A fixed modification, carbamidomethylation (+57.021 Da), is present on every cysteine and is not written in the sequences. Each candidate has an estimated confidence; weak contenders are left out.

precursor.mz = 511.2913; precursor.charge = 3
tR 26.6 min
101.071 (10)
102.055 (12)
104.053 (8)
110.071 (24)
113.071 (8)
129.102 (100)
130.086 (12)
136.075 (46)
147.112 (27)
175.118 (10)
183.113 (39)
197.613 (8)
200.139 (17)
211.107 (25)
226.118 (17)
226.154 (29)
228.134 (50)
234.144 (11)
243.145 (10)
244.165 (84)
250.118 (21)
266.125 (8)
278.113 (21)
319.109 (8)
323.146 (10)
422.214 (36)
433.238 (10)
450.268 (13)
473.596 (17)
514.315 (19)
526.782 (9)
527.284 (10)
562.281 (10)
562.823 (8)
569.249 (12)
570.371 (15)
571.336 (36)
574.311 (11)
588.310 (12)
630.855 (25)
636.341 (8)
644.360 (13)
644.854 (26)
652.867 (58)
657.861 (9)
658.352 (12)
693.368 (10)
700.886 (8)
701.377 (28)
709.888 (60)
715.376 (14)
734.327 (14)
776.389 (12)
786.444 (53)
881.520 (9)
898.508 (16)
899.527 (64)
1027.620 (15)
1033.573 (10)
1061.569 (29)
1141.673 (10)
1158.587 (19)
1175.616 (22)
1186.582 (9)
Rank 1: LNYNKLTDRGLPK - 99%
Modified residues: none | Monoisotopic mass: 1530.8518 Da | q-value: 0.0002 | Protein match: Prolargin (PRELP, P51888) | Protein positions: 273-285 | Stretches of unproven order: T7-D8, R9-G10
Marked peaks: 129.102 is y(1)-H2O, 130.086 is y(1)-NH3, 136.075 is immonium Y, 147.112 is y(1), 200.139 is a(2), 211.107 is b(2)-NH3, 226.154 is y(2)-H2O, 228.134 is b(2), 243.145 is int. NK, 244.165 is y(2), 250.118 is int. NY-CO, 278.113 is int. NY, 450.268 is y(8)++, 473.596 is y(12)+++, 514.315 is y(9)++, 562.823 is y(10)-NH3++, 570.371 is y(5), 571.336 is y(10)++, 588.310 is b(10)++, 636.341 is b(11)-NH3++, 644.360 is y(11)-NH3++, 644.854 is b(11)++, 652.867 is y(11)++, 700.886 is y(12)-H2O++, 701.377 is y(12)-NH3++, 709.888 is y(12)++, 786.444 is y(7), 881.520 is y(8)-H2O, 899.527 is y(8), 1027.620 is y(9), 1141.673 is y(10), 1158.587 is b(10)-NH3, 1175.616 is b(10)

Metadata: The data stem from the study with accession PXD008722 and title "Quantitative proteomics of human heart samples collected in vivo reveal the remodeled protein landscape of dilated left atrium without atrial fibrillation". Derived from Homo sapiens. Experimental condition: material: right atrium biopsy; clinical group: mitral valve regurgitation; fraction: 12. Protein cleavage by trypsin. Note that the data were acquired on Q Exactive with HCD fragmentation.